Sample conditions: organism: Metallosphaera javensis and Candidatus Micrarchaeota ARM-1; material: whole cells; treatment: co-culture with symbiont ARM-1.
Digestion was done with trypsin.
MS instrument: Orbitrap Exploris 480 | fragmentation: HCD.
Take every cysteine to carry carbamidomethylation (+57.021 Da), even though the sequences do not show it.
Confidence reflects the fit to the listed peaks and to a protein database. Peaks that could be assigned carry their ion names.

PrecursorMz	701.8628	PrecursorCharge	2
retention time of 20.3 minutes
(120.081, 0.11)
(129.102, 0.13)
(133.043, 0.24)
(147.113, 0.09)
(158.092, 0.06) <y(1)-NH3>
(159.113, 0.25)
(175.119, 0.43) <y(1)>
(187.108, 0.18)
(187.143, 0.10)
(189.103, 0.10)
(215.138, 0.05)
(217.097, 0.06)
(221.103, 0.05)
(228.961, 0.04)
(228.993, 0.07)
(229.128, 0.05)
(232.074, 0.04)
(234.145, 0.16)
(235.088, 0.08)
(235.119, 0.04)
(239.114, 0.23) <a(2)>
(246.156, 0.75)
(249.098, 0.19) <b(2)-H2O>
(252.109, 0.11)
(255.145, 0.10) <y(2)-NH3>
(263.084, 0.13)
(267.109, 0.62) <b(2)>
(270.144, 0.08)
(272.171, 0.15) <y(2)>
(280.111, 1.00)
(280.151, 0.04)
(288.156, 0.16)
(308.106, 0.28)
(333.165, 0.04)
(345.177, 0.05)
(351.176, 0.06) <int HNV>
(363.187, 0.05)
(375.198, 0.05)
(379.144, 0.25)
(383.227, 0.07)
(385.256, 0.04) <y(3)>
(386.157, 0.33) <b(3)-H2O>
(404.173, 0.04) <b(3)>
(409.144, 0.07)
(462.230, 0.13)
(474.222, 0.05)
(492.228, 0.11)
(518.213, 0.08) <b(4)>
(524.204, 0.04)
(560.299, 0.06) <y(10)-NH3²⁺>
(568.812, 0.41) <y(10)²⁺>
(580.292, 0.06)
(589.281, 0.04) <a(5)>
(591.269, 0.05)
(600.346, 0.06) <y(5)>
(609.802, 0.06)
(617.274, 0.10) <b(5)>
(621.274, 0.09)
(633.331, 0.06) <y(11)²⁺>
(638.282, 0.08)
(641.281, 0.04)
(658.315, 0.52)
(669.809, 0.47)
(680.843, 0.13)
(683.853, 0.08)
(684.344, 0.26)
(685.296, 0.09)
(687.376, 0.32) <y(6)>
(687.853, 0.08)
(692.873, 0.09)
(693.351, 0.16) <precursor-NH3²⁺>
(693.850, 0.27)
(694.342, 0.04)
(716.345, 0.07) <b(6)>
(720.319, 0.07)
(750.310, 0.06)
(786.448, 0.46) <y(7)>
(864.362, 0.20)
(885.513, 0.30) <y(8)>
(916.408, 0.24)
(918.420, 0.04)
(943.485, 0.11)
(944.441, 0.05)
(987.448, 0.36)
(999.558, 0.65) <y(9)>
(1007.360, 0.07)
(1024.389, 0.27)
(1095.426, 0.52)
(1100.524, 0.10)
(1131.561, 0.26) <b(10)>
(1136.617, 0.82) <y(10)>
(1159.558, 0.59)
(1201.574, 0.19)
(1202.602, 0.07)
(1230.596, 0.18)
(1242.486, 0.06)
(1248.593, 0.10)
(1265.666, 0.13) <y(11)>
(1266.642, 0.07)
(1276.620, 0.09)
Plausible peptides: {"HEHNVVSSQIPR": 0.99}
Chemical formula: C59H95N21O19
Error: -0.2 ppm
Matched intensity: 36%
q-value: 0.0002
Precursor neutral mass: 1401.711 Da